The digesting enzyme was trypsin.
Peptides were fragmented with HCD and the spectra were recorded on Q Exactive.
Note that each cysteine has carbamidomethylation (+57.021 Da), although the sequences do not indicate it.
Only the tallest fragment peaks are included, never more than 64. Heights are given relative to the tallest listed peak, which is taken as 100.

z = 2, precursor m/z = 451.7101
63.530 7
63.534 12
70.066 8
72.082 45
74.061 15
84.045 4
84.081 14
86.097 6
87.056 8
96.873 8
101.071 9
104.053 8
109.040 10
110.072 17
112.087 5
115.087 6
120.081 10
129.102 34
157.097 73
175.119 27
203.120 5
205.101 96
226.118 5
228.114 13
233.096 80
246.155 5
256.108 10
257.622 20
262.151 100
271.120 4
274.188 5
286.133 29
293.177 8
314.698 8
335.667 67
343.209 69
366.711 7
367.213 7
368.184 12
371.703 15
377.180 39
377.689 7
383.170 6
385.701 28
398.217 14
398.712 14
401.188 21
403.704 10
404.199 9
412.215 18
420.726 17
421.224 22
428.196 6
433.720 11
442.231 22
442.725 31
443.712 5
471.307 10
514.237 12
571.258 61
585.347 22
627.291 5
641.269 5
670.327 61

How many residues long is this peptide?
Number of residues: 8.

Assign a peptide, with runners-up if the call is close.
TMVGHN(+0.98)SR, 99%

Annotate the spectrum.
175.12: y1; 262.15: y2; 377.18: y3; 514.24: y4; 257.62: y4²⁺; 571.26: y5; 286.13: y5²⁺; 670.33: y6; 335.67: y6²⁺; 401.19: y7²⁺; 233.10: b2; 641.27: b6; 74.06: a1; 205.10: a2; 129.10: internal VG-CO; 157.10: internal VG; 72.08: imm V; 104.05: imm M; 110.07: imm H; 112.09: imm R-NH3

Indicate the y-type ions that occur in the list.
y1, y2, y3, y4, y5, y6 and y7.

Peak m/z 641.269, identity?
The ion at m/z 641.269 is b6, corresponding to the first 6 residues (TMVGHN), charge 1+.